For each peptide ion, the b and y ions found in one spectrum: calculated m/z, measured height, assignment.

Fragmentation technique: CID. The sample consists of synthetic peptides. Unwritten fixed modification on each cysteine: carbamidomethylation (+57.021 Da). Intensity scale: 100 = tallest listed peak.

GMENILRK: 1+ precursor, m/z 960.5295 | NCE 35
545.2388,17 <b5>; 643.4250,83 <y5>
658.3229,8 <b6>; 814.4240,100 <b7>

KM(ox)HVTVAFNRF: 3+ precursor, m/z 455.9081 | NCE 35
166.0863,1 <y1>; 218.6188,4 <y3^2+>
256.6361,2 <b4^2+>; 276.1376,2 <b2>
292.1530,8 <y4^2+>; 307.1600,31 <b5^2+>
322.1874,2 <y2>; 327.6715,14 <y5^2+>
356.6942,52 <b6^2+>; 377.2057,20 <y6^2+>
392.2127,100 <b7^2+>; 413.1966,14 <b3>
427.7296,5 <y7^2+>; 436.2303,31 <y3>
465.7469,7 <b8^2+>; 477.2638,2 <y8^2+>
512.2650,14 <b4>; 522.7684,1 <b9^2+>
545.7933,1 <y9^2+>; 583.2987,82 <y4>
600.8190,4 <b10^2+>; 613.3126,17 <b5>
619.3110,4 <y10^2+>; 654.3358,75 <y5>
712.3810,10 <b6>; 753.4042,28 <y6>
783.4182,3 <b7>; 854.4519,4 <y7>

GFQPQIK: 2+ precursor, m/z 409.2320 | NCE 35
147.1128,5 <y1>; 205.0972,24 <b2>
243.1577,1 <y4^2+>; 260.1969,8 <y2>
307.1870,34 <y5^2+>; 333.1557,40 <b3>
380.7213,46 <y6^2+>; 485.3082,100 <y4>
558.2671,3 <b5>; 613.3668,39 <y5>
671.3511,7 <b6>

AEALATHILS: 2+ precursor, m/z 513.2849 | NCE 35
201.0870,54 <b2>; 219.1339,29 <y2>
272.1241,42 <b3>; 332.2180,12 <y3>
347.6796,3 <b7^2+>; 385.2082,36 <b4>
404.2216,10 <b8^2+>; 413.2451,17 <y8^2+>
456.2453,39 <b5>; 460.7636,3 <b9^2+>
469.2769,36 <y4>; 477.7664,10 <y9^2+>
557.2930,15 <b6>; 570.3246,58 <y5>
641.3617,100 <y6>; 694.3519,22 <b7>
754.4457,41 <y7>; 807.4359,64 <b8>
825.4828,78 <y8>

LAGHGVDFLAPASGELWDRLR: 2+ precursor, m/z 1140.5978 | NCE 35
379.2088,1 <b4>; 436.2303,2 <b5>
444.3041,21 <y3>; 535.2987,5 <b6>
539.7877,1 <b11^2+>; 559.3311,2 <y4>
575.3062,1 <b12^2+>; 647.3329,1 <b14^2+>
650.3256,49 <b7>; 685.8624,5 <y12^2+>
742.4044,2 <y13^2+>; 745.4104,1 <y5>
797.3940,11 <b8>; 815.9387,100 <y14^2+>
858.4944,11 <y6>; 873.4521,4 <y15^2+>
910.4781,22 <b9>; 918.9494,2 <b18^2+>
922.9863,6 <y16^2+>; 951.4971,13 <y17^2+>
981.5153,39 <b10>; 987.5370,5 <y7>
996.9999,7 <b19^2+>; 1020.0265,11 <y18^2+>
1044.5585,6 <y8>; 1048.5372,32 <y19^2+>
1053.5420,5 <b20^2+>; 1078.5680,8 <b11>
1084.0558,8 <y20^2+>; 1131.5906,82 <y9>
1149.6051,4 <b12>; 1236.6372,5 <b13>
1293.6586,5 <b14>; 1299.6804,15 <y11>
1370.7175,11 <y12>; 1422.7012,16 <b15>
1483.8016,6 <y13>; 1535.7853,6 <b16>
1630.8700,73 <y14>; 1721.8646,5 <b17>
1745.8970,4 <y15>; 1836.8915,44 <b18>
1992.9927,2 <b19>

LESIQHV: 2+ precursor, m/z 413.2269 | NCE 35
243.1339,47 <b2>; 255.1452,3 <y2>
330.1660,4 <b3>; 354.6874,9 <b6^2+>
356.6848,2 <y6^2+>; 383.2037,5 <y3>
443.2500,1 <b4>; 496.2878,5 <y4>
583.3198,100 <y5>; 708.3675,2 <b6>
712.3624,5 <y6>

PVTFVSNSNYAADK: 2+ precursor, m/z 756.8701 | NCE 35
262.1397,4 <y2>; 298.1761,9 <b3>
333.1768,6 <y3>; 384.6798,2 <y7^2+>
404.2140,10 <y4>; 445.2445,14 <b4>
534.7515,3 <y10^2+>; 544.3130,21 <b5>
567.2773,7 <y5>; 631.3450,7 <b6>
658.8095,9 <y12^2+>; 681.3203,11 <y6>
708.3437,2 <y13^2+>; 745.3879,10 <b7>
768.3522,14 <y7>; 832.4199,3 <b8>
882.3952,25 <y8>; 946.4629,3 <b9>
969.4272,100 <y9>; 1068.4956,33 <y10>
1109.5262,7 <b10>; 1180.5634,6 <b11>
1215.5641,21 <y11>; 1251.6005,6 <b12>
1316.6117,39 <y12>; 1366.6273,6 <b13>
1415.6802,2 <y13>